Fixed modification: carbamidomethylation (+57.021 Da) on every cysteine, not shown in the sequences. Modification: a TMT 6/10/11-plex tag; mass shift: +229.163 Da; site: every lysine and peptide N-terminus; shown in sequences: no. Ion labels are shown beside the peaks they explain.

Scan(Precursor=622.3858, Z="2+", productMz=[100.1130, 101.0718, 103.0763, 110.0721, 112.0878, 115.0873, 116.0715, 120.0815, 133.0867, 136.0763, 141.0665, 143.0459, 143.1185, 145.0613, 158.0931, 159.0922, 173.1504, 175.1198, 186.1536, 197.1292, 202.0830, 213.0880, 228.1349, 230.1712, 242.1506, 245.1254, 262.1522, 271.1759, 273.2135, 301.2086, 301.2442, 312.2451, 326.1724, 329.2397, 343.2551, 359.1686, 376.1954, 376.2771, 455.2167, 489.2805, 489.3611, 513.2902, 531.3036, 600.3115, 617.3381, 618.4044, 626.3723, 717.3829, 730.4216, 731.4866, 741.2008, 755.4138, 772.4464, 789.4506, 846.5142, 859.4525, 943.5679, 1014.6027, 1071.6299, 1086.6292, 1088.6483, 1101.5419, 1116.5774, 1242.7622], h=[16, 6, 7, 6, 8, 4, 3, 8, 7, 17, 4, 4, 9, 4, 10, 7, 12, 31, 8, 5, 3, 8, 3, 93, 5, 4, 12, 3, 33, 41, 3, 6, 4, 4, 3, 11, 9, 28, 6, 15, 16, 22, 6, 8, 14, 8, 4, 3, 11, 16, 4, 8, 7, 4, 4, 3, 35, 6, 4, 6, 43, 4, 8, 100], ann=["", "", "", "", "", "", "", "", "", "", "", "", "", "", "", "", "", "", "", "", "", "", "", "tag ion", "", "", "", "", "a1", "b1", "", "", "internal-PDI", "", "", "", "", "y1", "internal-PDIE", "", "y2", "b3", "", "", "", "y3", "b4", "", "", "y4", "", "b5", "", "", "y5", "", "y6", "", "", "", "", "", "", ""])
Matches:
  APDIELK (prob. 0.99)
Monoisotopic mass: 1242.7589 Da; Precursor mass error: -1.5 ppm; Bond coverage: 6 of 6; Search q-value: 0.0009; Protein match: 2-aminoethylphosphonate ABC transporter substrate-binding protein (H16_B1950, Q0JZU2); Location: 53-59; Species: Cupriavidus necator; Neutral mass: 1242.757 Da

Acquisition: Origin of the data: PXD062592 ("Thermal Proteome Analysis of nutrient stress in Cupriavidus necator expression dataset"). The sample is from Cupriavidus necator H16. Experimental condition: strain: H16; material: cells. The digesting enzyme was trypsin. Source instrument: Q Exactive. Charge deconvolution was applied to those fragments whose charge was readable.